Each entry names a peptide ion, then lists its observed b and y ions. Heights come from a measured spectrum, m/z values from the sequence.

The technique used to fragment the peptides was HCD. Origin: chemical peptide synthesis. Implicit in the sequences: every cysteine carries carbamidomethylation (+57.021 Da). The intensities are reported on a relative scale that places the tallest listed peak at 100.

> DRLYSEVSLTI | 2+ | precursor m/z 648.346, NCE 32
132.102,22 "y1"
233.150,100 "y2"
272.135,3 "b2"
346.234,2 "y3"
382.682,3 "b6(2+)"
385.219,2 "b3"
432.217,4 "b7(2+)"
475.733,15 "b8(2+)"
548.283,10 "b4"
582.798,18 "b10(2+)"
635.315,6 "b5"
748.409,2 "y7"
764.357,48 "b6"
863.426,34 "b7"
950.458,49 "b8"
1063.542,38 "b9"
1164.589,7 "b10"

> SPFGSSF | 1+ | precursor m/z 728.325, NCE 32
185.092,100 "b2"
253.118,31 "y2"
332.160,74 "b3"
389.182,100 "b4"
476.214,52 "b5"
641.293,56 "y6"

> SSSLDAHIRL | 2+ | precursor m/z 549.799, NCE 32
175.071,17 "b2"
262.103,10 "b3"
288.203,22 "y2"
305.195,8 "y5(2+)"
362.709,18 "y6(2+)"
401.287,17 "y3"
419.251,17 "y7(2+)"
462.767,35 "y8(2+)"
484.251,4 "b9(2+)"
490.214,4 "b5"
506.283,18 "y9(2+)"
538.346,33 "y4"
609.383,54 "y5"
698.310,7 "b7"
724.410,100 "y6"
837.494,29 "y7"
924.526,42 "y8"
1011.558,5 "y9"

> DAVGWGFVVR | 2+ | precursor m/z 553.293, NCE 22
175.119,4 "y1"
187.071,35 "b2"
274.187,4 "y2"
286.140,31 "b3"
343.161,16 "b4"
373.256,5 "y3"
382.216,6 "y6(2+)"
410.727,2 "y7(2+)"
460.261,37 "y8(2+)"
495.780,1 "y9(2+)"
520.324,7 "y4"
529.241,13 "b5"
577.346,60 "y5"
586.262,2 "b6"
733.330,1 "b7"
763.425,24 "y6"
820.446,100 "y7"
832.399,1 "b8"
919.515,10 "y8"

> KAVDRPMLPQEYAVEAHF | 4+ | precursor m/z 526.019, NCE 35
166.086,60 "y1"
200.139,8 "b2"
299.208,3 "b3"
301.650,12 "y5(2+)"
303.145,95 "y2"
337.169,2 "y6(2+)"
374.182,41 "y3"
379.546,3 "b10(3+)"
399.718,16 "b7(2+)"
414.235,5 "b4"
418.701,3 "y7(2+)"
422.561,2 "b11(3+)"
456.260,100 "b8(2+)"
503.225,47 "y4"
504.787,39 "b9(2+)"
568.816,72 "b10(2+)"
570.336,7 "b5"
602.293,50 "y5"
633.337,89 "b11(2+)"
658.324,3 "y17(3+)"
673.330,47 "y6"
714.869,11 "b12(2+)"
750.387,6 "b13(2+)"
798.429,4 "b7"
836.394,10 "y7"
911.513,24 "b8"
965.436,2 "y8"
1136.625,1 "b10"

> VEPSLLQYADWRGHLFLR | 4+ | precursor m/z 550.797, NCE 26
229.118,26 "b2"
362.210,5 "y8(3+)"
435.271,1 "y3"
478.586,4 "y11(3+)"
521.272,2 "y12(3+)"
526.287,2 "b5"
542.812,27 "y8(2+)"
558.967,2 "y13(3+)"
596.662,4 "y14(3+)"
600.325,9 "y9(2+)"
625.672,4 "y15(3+)"
635.844,12 "y10(2+)"
658.023,100 "y16(3+)"
717.375,21 "y11(2+)"
781.405,15 "y12(2+)"
837.947,11 "y13(2+)"
894.489,7 "y14(2+)"
938.005,8 "y15(2+)"

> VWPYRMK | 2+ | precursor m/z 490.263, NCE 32
147.113,4 "y1"
286.155,12 "b2"
347.689,23 "y5(2+)"
434.254,2 "y3"
440.729,3 "y6(2+)"
597.318,6 "y4"
694.370,100 "y5"
880.450,8 "y6"

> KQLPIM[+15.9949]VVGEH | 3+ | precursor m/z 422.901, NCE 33
156.077,100 "y1"
221.108,2 "y4(2+)"
234.152,1 "b4(2+)"
257.161,2 "b2"
342.141,32 "y3"
344.160,1 "y6(2+)"
364.212,4 "b6(2+)"
370.245,32 "b3"
441.209,25 "y4"
449.229,2 "y8(2+)"
467.298,22 "b4"
540.278,15 "y5"
580.382,27 "b5"
687.313,5 "y6"
727.417,3 "b6"

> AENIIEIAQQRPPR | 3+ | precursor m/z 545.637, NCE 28
201.087,12 "b2"
315.130,18 "b3"
369.224,2 "y3"
391.225,1 "y6(2+)"
426.744,4 "y7(2+)"
428.214,7 "b4"
483.286,10 "y8(2+)"
541.298,1 "b5"
547.807,42 "y9(2+)"
604.349,100 "y10(2+)"
660.891,19 "y11(2+)"
717.912,51 "y12(2+)"
782.434,2 "y13(2+)"

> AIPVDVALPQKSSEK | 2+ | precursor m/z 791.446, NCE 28
185.128,2 "b2"
282.181,1 "b3"
450.219,1 "y4"
595.345,5 "b6"
601.325,4 "y11(2+)"
650.859,1 "y12(2+)"
666.382,3 "b7"
699.385,100 "y13(2+)"
779.466,1 "b8"
803.426,18 "y7"
916.510,5 "y8"
987.547,8 "y9"
1086.615,3 "y10"
1201.642,5 "y11"
1300.711,2 "y12"
1397.763,5 "y13"

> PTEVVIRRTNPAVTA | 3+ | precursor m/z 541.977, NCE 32
191.103,40 "y2"
199.108,6 "b2"
328.150,1 "b3"
583.836,8 "b10(2+)"
599.357,4 "y11(2+)"
648.891,11 "y12(2+)"
667.881,73 "b12(2+)"
713.412,50 "y13(2+)"
717.415,100 "b13(2+)"
763.936,92 "y14(2+)"
767.939,25 "b14(2+)"

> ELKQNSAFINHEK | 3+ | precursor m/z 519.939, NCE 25
147.113,11 "y1"
207.111,4 "y3(2+)"
243.134,4 "b2"
276.155,7 "y2"
320.674,14 "y5(2+)"
350.685,11 "b6(2+)"
386.203,4 "b7(2+)"
394.208,39 "y6(2+)"
413.214,14 "y3"
429.727,7 "y7(2+)"
473.243,11 "y8(2+)"
527.257,50 "y4"
530.265,4 "y9(2+)"
594.294,11 "y10(2+)"
640.341,61 "y5"
658.341,32 "y11(2+)"
700.362,7 "b6"
706.352,7 "b12(2+)"
714.883,7 "y12(2+)"
771.400,14 "b7"
787.410,100 "y6"
858.447,18 "y7"
918.468,4 "b8"

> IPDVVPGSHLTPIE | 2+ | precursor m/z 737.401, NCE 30
148.060,27 "y1"
211.144,27 "b2"
261.145,20 "y2"
326.171,19 "b3"
358.197,74 "y3"
425.239,32 "b4"
459.245,15 "y4"
524.308,28 "b5"
558.806,14 "b11(2+)"
680.859,21 "y13(2+)"
902.473,12 "b9"
950.494,100 "y9"
1049.563,21 "y10"
1116.605,24 "b11"